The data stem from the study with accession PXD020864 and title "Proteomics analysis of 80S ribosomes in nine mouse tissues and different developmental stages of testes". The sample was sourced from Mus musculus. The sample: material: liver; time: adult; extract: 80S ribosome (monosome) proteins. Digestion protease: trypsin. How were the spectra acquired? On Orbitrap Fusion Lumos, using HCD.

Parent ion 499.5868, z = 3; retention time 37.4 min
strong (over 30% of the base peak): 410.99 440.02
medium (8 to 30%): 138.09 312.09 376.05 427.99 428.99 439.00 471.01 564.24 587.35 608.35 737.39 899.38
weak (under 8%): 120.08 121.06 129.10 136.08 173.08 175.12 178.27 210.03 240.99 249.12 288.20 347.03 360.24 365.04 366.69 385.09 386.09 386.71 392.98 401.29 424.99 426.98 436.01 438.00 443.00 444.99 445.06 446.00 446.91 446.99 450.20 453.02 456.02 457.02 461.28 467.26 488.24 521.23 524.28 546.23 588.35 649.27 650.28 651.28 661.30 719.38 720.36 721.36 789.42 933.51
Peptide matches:
1. [Carbamyl]-DYKNPVEFTGKR, 0.75
2. DYK[Carbamyl]NPVEFTGKR, 0.05
Measured neutral mass: 1495.739 Da
Annotated peaks for the leading candidate: 120.08 -> Imm-F, 136.08 -> Imm-Y, 175.12 -> y1+, 360.24 -> y3+, 446.91 -> y11+++, 450.20 -> b3+, 461.28 -> y4+, 467.26 -> y8++, 524.28 -> y9++, 546.23 -> b4-H2O+, 564.24 -> b4+, 608.35 -> y5+, 661.30 -> b5+, 719.38 -> y6-H2O+, 720.36 -> y6-NH3+, 737.39 -> y6+, 933.51 -> y8+